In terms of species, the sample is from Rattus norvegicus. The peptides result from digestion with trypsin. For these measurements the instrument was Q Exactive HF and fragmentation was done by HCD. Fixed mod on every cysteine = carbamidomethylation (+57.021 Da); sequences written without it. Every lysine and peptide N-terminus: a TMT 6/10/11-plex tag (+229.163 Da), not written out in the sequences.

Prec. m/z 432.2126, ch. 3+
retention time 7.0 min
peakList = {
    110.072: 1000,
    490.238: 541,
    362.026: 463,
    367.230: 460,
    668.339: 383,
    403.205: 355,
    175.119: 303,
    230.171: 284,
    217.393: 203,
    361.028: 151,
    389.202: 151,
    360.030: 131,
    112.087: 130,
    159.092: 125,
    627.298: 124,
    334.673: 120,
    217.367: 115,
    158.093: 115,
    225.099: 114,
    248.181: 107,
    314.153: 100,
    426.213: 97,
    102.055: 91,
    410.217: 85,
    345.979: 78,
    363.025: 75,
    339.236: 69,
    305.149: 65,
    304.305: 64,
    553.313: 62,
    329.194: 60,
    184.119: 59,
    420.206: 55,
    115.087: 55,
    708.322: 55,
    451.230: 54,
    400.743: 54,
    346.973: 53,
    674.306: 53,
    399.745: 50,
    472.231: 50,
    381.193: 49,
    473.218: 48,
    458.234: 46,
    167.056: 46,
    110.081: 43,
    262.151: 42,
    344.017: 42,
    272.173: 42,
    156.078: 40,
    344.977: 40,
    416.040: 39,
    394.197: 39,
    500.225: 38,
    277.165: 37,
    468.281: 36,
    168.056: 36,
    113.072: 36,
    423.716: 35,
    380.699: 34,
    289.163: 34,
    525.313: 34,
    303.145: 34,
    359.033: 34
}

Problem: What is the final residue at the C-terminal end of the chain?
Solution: Arginine, R.

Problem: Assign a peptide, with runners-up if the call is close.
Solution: HWDHSGGNR (0.99)

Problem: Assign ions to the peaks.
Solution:
m/z 110.07: immonium H
m/z 112.09: immonium R-17
m/z 158.09: y1-17
m/z 159.09: immonium W
m/z 175.12: y1
m/z 184.12: b1^2
m/z 225.10: int(HS)
m/z 230.17: cleaved tag
m/z 289.16: y2
m/z 305.15: y6-18^2
m/z 314.15: y6^2
m/z 334.67: b3^2
m/z 339.24: a1
m/z 367.23: b1
m/z 394.20: b4-18^2
m/z 403.21: y4
m/z 426.21: precursor-18^3
m/z 472.23: y5-18
m/z 490.24: y5
m/z 525.31: a2
m/z 553.31: b2
m/z 627.30: y6
m/z 668.34: b3

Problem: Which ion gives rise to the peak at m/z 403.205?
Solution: That peak, m/z 403.205, is y4: the last 4 residues (GGNR), charge 1+.

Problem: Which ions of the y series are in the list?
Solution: y1, y2, y4, y5 and y6.

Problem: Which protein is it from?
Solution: PNKD metallo-beta-lactamase domain containing (Pnkd, D3ZXB0), residues 213 to 221 (not unique: other genes encoding it, 1).